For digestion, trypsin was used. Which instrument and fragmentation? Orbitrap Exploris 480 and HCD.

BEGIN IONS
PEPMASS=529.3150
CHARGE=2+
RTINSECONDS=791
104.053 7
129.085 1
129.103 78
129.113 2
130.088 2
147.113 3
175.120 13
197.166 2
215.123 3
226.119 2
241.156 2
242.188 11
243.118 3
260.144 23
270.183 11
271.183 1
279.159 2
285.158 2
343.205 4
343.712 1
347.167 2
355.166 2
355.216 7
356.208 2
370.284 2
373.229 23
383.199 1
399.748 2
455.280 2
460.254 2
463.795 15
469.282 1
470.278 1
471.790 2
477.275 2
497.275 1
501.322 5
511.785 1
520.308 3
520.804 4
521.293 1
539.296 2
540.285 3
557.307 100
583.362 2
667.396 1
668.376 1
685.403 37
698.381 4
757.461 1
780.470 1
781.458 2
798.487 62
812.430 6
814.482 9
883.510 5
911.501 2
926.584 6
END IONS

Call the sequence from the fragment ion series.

The precursor has m/z 529.3150 and charge 2+, which gives a neutral mass of 1056.615 Da.

In the y series, reading runs from the C-terminus and begins at water plus a proton (19.018):
y1 175.120: +156.102 = R
y3 347.167: +172.047 = a gap that may be D + G (this step gives no order)
y4 460.254: +113.087 = L/I
y5 557.307: +97.053 = P
y6 685.403: +128.096 = K
y7 798.487: +113.084 = L/I
y8 926.584: +128.097 = K
Mass difference, last y ion to MH+: 131.04 = M

From a start of one proton (1.007), the b ions read from the N-terminal end:
b2 260.144: +259.137 = a gap that may be K + M (this step gives no order)
b3 373.229: +113.085 = L/I
b4 501.322: +128.093 = K
b ion 883.510: +382.188 = an unresolved gap
Subtract the last b ion from the whole peptide (MH+, less water): 156.10 = R

Reading, N- to C-terminus: MKLKPL{172.047}R (unresolved stretches are given as masses). I and L are not distinguished.

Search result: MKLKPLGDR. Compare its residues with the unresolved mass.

172.047 Da is GD, whose residues add up to 172.048.
Peptide mass: 1056.611 Da (calculated).

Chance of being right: 0.99
Ions assigned:
557.307 → y5
798.487 → y7
685.403 → y6
260.144 → b2
373.229 → b3
463.795 → y8(2+)
175.120 → y1
242.188 → internal KL
104.053 → imm. M
355.216 → b3-H2O
926.584 → y8
883.510 → b8
501.322 → b4
520.804 → p-NH3(2+)
343.205 → y6(2+)
243.118 → b2-NH3
540.285 → y5-NH3
520.308 → p-H2O(2+)
460.254 → y4
370.284 → internal KLK
279.159 → y5(2+)
347.167 → y3
539.296 → y5-H2O
781.458 → y7-NH3
455.280 → y8-NH3(2+)
399.748 → y7(2+)
129.113 → imm. R
668.376 → y6-NH3
780.470 → y7-H2O
667.396 → y6-H2O